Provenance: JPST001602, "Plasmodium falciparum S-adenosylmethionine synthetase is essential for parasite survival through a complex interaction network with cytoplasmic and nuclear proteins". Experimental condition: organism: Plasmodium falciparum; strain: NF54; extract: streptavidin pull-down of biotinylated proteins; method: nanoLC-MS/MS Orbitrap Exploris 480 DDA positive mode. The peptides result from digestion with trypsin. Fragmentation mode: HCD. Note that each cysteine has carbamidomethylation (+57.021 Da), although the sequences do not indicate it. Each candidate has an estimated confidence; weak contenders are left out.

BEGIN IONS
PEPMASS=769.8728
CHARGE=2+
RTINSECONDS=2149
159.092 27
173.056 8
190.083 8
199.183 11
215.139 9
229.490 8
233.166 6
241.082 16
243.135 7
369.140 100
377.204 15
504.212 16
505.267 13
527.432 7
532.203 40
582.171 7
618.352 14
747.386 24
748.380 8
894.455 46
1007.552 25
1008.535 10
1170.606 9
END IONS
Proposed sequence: (pyro)-QEQYLFEIQTEK (almost certain)
PTMs: cyclisation to pyroglutamate on the N-terminus
Matched intensity: 77%
Bonds covered: 8 of 11
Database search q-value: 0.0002
Fragment matches:
  369.140 b(3)
  894.455 y(7)
  532.203 b(4)
  1007.552 y(8)
  747.386 y(6)
  504.212 a(4)
  241.082 b(2)
  377.204 y(3)
  618.352 y(5)
  505.267 y(4)
  215.139 EI-CO internal
  1170.606 y(9)
  243.135 EI internal